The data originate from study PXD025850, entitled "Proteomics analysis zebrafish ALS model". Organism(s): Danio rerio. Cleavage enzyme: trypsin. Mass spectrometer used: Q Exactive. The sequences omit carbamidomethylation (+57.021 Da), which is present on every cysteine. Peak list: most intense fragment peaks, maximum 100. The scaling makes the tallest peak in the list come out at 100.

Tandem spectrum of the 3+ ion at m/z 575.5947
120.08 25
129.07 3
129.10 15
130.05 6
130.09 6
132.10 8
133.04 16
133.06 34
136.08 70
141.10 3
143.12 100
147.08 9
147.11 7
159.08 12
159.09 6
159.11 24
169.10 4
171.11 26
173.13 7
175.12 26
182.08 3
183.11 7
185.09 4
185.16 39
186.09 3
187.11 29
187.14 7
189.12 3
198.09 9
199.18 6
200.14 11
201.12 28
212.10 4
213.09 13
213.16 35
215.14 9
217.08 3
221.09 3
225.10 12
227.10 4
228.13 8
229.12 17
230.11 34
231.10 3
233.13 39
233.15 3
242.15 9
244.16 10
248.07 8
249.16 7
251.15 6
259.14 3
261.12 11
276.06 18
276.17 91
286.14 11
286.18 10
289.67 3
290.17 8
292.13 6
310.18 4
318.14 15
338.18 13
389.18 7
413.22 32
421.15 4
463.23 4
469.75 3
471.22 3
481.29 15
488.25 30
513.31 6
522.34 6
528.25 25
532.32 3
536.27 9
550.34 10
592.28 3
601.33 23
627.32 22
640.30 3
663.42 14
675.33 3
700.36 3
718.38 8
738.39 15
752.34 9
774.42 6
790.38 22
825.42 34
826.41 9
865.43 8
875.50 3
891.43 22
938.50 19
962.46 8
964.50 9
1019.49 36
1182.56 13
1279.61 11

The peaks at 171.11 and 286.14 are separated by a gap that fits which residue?
Here the gap is 115.03, a match for aspartate (D) with its residue mass of 115.03.

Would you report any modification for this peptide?
No modification to report.

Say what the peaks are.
{"y1 +R": 175.12, "y3 +TH": 413.22, "y4 +D": 528.25, "y5 +V": 627.32, "y6 +Y": 790.38, "y7 +T": 891.43, "y8 +A": 962.46, "y9 +G": 1019.49, "y10 +Y": 1182.56, "y11 +P": 1279.61, "y11^2": 640.30, "b2 +GI": 171.11, "b3 +D": 286.14, "a2": 143.12, "int GAT-18": 212.10, "int GAT": 230.11, "int YGA": 292.13, "int PYG": 318.14, "int PYGA": 389.18, "int CPY": 421.15, "immonium C(cam)": 133.04, "immonium Y": 136.08}

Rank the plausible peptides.
GIDCPYGATYVDTHR (95%)
Likely also present: VLISHLPDTR (2+), giving b2 213.16, y2 276.17, y4 488.25, b5 550.34, y5 601.33, b6 663.42, y6 738.39, y7 825.42, b8 875.50, y8 938.50